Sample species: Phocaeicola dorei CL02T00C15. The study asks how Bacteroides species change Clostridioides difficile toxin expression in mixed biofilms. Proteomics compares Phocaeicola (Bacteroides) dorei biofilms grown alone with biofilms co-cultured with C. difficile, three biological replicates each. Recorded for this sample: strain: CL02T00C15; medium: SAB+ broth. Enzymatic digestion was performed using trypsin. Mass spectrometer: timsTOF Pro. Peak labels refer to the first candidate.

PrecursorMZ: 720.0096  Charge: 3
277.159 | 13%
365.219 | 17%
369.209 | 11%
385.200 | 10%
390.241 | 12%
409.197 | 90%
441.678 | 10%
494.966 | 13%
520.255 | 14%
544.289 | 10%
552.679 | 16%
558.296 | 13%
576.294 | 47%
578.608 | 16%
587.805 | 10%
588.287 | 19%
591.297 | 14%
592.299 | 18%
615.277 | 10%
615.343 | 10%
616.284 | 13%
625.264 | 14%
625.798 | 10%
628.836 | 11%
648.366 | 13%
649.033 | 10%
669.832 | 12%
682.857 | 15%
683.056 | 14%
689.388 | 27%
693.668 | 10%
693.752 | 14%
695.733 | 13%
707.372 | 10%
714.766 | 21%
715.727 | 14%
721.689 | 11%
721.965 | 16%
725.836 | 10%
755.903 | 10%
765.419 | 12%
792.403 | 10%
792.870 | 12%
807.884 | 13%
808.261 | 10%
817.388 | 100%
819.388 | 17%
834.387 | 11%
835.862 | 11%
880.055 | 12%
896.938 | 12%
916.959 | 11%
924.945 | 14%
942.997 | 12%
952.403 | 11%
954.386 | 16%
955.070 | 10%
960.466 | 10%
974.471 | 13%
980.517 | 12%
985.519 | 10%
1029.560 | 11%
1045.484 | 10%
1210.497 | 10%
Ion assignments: y4 at 520.255; y5 +A at 591.297; y7 +PE at 817.388; y7++ at 409.197; b6 at 689.388; b5-H2O at 558.296
Best match: LVFSEIYM[+15.9949]NDLPEAVMDR
Conf.: fairly confident, 90%
Other candidates: nothing close
Elemental formula: C95H148N22O31S2; Calculated monoisotopic mass: 2157.0122 Da; Share of listed intensity explained: 26%; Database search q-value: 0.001; Observed mass: 2157.007 Da; Residues whose order the peaks leave open: L1-I6, Y7-L11, P12-E13, V15-R18